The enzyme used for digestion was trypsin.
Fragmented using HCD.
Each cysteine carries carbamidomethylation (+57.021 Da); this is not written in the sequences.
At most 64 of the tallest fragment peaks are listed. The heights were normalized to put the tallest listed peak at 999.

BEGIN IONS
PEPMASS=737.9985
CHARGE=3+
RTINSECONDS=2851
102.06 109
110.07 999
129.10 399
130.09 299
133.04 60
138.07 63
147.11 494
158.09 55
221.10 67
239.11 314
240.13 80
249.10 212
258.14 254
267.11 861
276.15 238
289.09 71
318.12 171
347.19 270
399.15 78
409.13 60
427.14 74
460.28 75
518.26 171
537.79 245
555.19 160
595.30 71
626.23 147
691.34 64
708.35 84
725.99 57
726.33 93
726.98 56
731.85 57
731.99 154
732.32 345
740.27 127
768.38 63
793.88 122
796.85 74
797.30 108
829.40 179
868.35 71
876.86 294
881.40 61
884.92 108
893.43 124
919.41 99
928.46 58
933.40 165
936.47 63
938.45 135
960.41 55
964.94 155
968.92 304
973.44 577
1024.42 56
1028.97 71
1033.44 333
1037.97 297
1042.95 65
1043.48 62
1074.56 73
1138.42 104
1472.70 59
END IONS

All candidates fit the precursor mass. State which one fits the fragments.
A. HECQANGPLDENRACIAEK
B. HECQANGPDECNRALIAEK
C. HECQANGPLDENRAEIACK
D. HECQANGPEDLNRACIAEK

HECQANGPEDLNRACIAEK (D). The b and y ions that match come to 24 for A, 25 for B, 18 for C and 28 for D.

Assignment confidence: confident, 99%
Ion assignments: 102.06 -> imm. E; 110.07 -> imm. H; 129.10 -> y1-H2O; 130.09 -> y1-NH3; 133.04 -> imm. C(cam); 147.11 -> y1; 239.11 -> a2; 249.10 -> b2-H2O; 258.14 -> y2-H2O; 267.11 -> b2; 276.15 -> y2; 289.09 -> CQ internal; 347.19 -> y3; 399.15 -> b7^2+; 409.13 -> b3-H2O; 427.14 -> b3; 460.28 -> y4; 537.79 -> y9^2+; 555.19 -> b4; 595.30 -> y10^2+; 626.23 -> b5; 691.34 -> y6; 708.35 -> y12^2+; 731.99 -> prec-H2O^3+; 732.32 -> prec-NH3^3+; 740.27 -> b6; 793.88 -> y14^2+; 796.85 -> b14^2+; 797.30 -> b7; 829.40 -> y15^2+; 868.35 -> b15-NH3^2+; 876.86 -> b15^2+; 884.92 -> y16-NH3^2+; 893.43 -> y16^2+; 933.40 -> b16^2+; 960.41 -> b17-NH3^2+; 964.94 -> y17-NH3^2+; 968.92 -> b17^2+; 973.44 -> y17^2+; 1028.97 -> y18-H2O^2+; 1033.44 -> b18^2+; 1037.97 -> y18^2+; 1074.56 -> y9; 1138.42 -> b10; 1472.70 -> y13